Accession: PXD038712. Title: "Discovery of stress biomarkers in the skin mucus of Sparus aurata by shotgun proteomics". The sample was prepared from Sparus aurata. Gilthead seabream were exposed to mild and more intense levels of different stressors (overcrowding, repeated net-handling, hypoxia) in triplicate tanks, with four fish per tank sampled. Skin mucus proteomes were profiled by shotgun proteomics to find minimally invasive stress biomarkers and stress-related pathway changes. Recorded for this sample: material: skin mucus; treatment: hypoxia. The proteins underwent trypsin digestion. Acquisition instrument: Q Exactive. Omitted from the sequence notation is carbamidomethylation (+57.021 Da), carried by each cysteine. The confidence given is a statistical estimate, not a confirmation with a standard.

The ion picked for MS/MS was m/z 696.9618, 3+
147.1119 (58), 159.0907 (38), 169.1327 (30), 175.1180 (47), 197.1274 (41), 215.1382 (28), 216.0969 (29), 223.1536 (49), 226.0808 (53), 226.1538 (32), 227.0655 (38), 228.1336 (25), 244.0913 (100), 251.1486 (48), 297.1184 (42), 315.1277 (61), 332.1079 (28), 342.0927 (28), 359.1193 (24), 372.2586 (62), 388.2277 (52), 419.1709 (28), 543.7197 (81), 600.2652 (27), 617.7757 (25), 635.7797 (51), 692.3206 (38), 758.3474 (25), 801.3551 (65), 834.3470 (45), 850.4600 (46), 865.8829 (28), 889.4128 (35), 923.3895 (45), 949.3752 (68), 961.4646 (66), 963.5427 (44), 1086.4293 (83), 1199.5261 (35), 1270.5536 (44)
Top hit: DQDESMIALHDCNGDVNR, probability 99%
Theoretical neutral mass: 2087.8637 Da
Matched intensity: 62%
Bonds covered: 11 of 17
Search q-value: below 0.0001
Species: Sparus aurata
Precursor neutral mass: 2087.864 Da
Peak labels:
244.09: b2
1086.43: y9
543.72: y9²⁺
949.38: y8
801.36: y14²⁺
226.08: b2-H2O
388.23: y3
635.78: y11²⁺
223.15: LH-CO internal
251.15: LH internal
175.12: y1
834.35: y7
923.39: y16²⁺
1270.55: y11
692.32: y12²⁺
227.07: b2-NH3
1199.53: y10
216.10: a2
332.11: DES internal
342.09: b3-NH3
865.88: y15²⁺
600.27: y10²⁺
359.12: b3